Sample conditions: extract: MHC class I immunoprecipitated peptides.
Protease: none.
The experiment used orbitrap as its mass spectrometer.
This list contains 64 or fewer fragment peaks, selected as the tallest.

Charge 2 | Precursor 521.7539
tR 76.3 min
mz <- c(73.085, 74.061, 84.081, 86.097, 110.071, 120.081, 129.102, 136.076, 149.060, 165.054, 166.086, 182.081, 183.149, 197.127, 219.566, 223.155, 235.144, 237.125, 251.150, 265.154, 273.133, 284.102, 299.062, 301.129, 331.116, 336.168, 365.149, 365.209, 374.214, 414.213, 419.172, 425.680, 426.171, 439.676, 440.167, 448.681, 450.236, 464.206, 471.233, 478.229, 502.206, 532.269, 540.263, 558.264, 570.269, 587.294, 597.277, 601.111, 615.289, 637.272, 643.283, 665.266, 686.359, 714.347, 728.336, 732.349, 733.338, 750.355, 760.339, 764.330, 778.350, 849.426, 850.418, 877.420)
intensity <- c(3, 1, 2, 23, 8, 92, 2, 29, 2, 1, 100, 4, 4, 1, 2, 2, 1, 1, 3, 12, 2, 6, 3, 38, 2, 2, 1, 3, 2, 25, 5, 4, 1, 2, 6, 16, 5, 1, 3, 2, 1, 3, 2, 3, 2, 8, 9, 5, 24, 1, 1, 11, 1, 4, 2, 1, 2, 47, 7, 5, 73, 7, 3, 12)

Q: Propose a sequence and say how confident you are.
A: YHIGSGYVF
Confidence in the match: very high

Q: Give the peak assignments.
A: 86.097 -> immonium L/I, 110.071 -> immonium H, 120.081 -> immonium F, 136.076 -> immonium Y, 166.086 -> y1, 223.155 -> internal HI-28, 251.150 -> internal HI, 265.154 -> y2, 273.133 -> a2, 301.129 -> b2, 414.213 -> b3, 471.233 -> b4, 558.264 -> b5, 587.294 -> a6, 597.277 -> b6-18, 615.289 -> b6, 750.355 -> a7, 760.339 -> b7-18, 778.350 -> b7, 849.426 -> a8, 877.420 -> b8

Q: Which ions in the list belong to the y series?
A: y1 and y2.